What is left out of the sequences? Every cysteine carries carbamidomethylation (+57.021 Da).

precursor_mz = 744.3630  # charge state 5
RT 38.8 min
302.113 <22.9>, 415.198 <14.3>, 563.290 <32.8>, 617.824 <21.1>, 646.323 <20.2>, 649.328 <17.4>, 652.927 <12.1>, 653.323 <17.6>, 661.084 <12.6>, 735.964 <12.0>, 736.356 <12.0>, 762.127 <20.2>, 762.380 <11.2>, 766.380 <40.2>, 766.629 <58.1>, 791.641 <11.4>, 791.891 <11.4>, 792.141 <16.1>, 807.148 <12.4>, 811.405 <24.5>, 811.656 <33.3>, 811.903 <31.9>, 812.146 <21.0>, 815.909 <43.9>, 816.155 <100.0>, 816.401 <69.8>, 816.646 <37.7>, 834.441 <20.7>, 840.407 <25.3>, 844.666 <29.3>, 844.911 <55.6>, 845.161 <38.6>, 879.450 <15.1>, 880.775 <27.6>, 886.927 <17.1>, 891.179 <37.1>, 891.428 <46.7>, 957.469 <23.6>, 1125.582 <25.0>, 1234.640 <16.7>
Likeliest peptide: [+43.0058]-IWDPTPSHTPAGAATPGRGDTPGHATPGHGGATSSARK 0.60
Precursor neutral mass: 3716.779 Da
Peaks accounted for:
302.113 <22.9> = unknown, 415.198 <14.3> = unknown, 563.290 <32.8> = y12++, 617.824 <21.1> = unknown, 646.323 <20.2> = unknown, 649.328 <17.4> = y14++, 652.927 <12.1> = y35^5, 653.323 <17.6> = unknown, 661.084 <12.6> = unknown, 735.964 <12.0> = unknown, 736.356 <12.0> = unknown, 762.127 <20.2> = unknown, 762.380 <11.2> = unknown, 766.380 <40.2> = unknown, 766.629 <58.1> = unknown, 791.641 <11.4> = unknown, 791.891 <11.4> = unknown, 792.141 <16.1> = unknown, 807.148 <12.4> = unknown, 811.405 <24.5> = unknown, 811.656 <33.3> = unknown, 811.903 <31.9> = unknown, 812.146 <21.0> = unknown, 815.909 <43.9> = unknown, 816.155 <100.0> = unknown, 816.401 <69.8> = unknown, 816.646 <37.7> = unknown, 834.441 <20.7> = y9, 840.407 <25.3> = unknown, 844.666 <29.3> = unknown, 844.911 <55.6> = unknown, 845.161 <38.6> = unknown, 879.450 <15.1> = unknown, 880.775 <27.6> = y29+++, 886.927 <17.1> = unknown, 891.179 <37.1> = unknown, 891.428 <46.7> = unknown, 957.469 <23.6> = b19++, 1125.582 <25.0> = y12, 1234.640 <16.7> = unknown

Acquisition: This one is from Homo sapiens. Sample details: strain: U2OS; treatment: hydroxyurea; time: 24 h; extract: His10-SUMO-2 conjugate purification (denaturing). For digestion, trypsin was used. The method of fragmentation was HCD.